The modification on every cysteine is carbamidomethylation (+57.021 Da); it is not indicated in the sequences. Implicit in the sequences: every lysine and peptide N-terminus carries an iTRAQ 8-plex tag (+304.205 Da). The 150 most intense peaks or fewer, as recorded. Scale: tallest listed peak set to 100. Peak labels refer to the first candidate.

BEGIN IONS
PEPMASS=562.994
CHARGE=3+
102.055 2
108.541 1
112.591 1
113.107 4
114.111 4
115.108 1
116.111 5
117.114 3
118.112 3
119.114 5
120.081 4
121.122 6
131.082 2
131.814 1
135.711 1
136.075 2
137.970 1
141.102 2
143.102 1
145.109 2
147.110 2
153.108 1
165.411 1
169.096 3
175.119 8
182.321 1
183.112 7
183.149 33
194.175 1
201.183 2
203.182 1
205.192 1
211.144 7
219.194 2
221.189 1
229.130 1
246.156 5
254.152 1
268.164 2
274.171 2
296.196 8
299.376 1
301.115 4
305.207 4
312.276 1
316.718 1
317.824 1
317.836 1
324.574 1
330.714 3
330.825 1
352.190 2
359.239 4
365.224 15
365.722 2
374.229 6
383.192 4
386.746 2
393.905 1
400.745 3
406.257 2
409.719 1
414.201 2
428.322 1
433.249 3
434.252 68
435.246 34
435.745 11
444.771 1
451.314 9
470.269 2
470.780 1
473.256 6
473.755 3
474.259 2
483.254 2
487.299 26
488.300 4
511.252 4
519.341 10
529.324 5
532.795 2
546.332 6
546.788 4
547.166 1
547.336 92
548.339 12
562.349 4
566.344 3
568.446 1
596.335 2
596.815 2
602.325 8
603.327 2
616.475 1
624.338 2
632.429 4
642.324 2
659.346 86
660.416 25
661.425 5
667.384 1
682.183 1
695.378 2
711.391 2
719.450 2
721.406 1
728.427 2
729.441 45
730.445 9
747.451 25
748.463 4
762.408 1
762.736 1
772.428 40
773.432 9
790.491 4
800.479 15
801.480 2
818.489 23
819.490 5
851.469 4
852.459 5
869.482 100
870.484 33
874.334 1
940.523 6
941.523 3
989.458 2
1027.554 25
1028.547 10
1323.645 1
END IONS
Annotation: y1 175.119; y2 246.156; y3 359.239; y4 487.299; y5 602.325; y6 659.346; y7 772.428; y8 869.482; y8(2+) 435.246; y9 940.523; y10 1027.554; b1 434.252; b2 547.336; b3 660.416; b4 747.451; b5 818.489; y2-NH3 229.130; y4-NH3 470.269; y6-NH3 642.324; y8-H2O 851.469; y8-NH3 852.459; b2-H2O 529.324; b4-H2O 729.441; b5-H2O 800.479; a1 406.257; a2 519.341; a3 632.429; a5 790.491; internal-AP-CO 141.102; internal-AP 169.096; internal-PI-CO 183.149; internal-PI 211.144; internal-PIG 268.164; internal-GDQ 301.115; internal-PIGD 383.192; internal-IGDQ 414.201; internal-PIGDQ 511.252; internal-PIGDQI 624.338; immonium E 102.055; reporter ion 113.107; reporter ion 114.111; reporter ion 115.108; reporter ion 116.111; reporter ion 117.114; reporter ion 118.112; reporter ion 119.114; reporter ion 121.122; y8(2+) isotope 435.745; y4 isotope 488.300; b2 isotope 548.339; y5 isotope 603.327; b3 isotope 661.425; b4-H2O isotope 730.445; y7 isotope 773.432; b5-H2O isotope 801.480; b5 isotope 819.490; y8 isotope 870.484; y9 isotope 941.523
Potential peptides:
1) ELISAPIGDQIAR [0.99]
PTMs: only the fixed ones | Monoisotopic mass: 1685.9619 Da | Bonds covered: 12 of 12 | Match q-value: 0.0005 | From protein: Small ribosomal subunit protein eS1 (PHATRDRAFT_17545, B7FPM3) | Location: 187-199 | Taxon: Phaeodactylum tricornutum | Precursor neutral mass: 1685.960 Da

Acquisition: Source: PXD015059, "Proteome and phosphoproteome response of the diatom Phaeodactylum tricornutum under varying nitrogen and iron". The biological material was derived from Phaeodactylum tricornutum. Conditions of this sample: material: cells. Protein digestion was performed with trypsin. Data were collected on LTQ Orbitrap Velos.